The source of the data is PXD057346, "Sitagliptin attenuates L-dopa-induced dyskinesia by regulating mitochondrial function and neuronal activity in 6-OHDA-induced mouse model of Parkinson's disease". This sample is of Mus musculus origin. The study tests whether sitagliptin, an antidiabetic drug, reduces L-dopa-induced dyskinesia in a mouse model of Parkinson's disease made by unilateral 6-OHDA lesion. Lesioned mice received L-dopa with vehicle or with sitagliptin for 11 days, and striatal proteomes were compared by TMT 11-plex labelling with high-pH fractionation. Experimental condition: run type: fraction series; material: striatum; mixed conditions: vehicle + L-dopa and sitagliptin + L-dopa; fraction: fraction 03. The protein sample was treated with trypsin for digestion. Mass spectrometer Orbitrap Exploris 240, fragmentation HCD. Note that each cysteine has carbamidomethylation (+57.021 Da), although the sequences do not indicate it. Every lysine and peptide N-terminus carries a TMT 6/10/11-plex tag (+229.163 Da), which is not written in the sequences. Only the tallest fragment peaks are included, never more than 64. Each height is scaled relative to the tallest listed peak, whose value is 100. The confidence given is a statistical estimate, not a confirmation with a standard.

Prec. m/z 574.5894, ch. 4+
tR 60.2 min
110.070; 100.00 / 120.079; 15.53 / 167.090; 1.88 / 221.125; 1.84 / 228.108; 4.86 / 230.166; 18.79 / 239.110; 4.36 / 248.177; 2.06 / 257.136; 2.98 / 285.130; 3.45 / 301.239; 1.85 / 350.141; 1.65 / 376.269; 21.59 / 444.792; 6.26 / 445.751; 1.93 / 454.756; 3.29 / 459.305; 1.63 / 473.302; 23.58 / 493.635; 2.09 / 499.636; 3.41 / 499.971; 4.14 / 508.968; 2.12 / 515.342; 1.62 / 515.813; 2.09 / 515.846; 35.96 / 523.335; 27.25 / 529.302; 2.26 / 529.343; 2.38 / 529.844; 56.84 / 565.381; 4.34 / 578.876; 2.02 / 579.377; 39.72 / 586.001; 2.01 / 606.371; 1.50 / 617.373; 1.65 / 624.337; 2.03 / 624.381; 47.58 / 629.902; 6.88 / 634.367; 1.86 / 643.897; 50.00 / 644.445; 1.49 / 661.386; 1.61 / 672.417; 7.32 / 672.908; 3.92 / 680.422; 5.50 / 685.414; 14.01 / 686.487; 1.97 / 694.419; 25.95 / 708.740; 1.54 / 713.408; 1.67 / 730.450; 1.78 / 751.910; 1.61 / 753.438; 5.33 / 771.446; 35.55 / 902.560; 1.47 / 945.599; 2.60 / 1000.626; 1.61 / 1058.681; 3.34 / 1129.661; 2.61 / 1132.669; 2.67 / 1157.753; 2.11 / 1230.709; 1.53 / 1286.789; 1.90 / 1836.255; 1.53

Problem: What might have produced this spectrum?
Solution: VKTTGIVETHFTFK
Match confidence: 99%
Could also be: none

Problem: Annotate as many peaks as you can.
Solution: 110.070 [immonium H], 120.079 [immonium F], 230.166 [whole tag], 239.110 [int TH], 257.136 [int HF-CO], 285.130 [int HF], 301.239 [a1], 376.269 [y1], 444.792 [b4(2+)], 445.751 [y5-H2O(2+)], 454.756 [y5(2+)], 459.305 [int KT], 473.302 [b5(2+)], 508.968 [b10(3+)], 523.335 [y2], 529.844 [b6(2+)], 579.377 [b7(2+)], 606.371 [y3-H2O], 617.373 [int KTTG], 624.381 [y3], 643.897 [b8(2+)], 685.414 [b9-H2O(2+)], 686.487 [b2], 694.419 [b9(2+)], 753.438 [y4-H2O], 771.446 [y4], 945.599 [b5], 1058.681 [b6], 1157.753 [b7], 1286.789 [b8]

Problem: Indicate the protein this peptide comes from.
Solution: Guanine nucleotide-binding protein G(i) subunit alpha-3 (Gnai3, Q9DC51), residues 179 to 192 (not unique: other genes encoding it, 3).

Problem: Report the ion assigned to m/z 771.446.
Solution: That's y4 at m/z 771.446, in other words the last 4 residues (FTFK), charge 1+.

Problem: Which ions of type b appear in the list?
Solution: b2, b4, b5, b6, b7, b8, b9 and b10.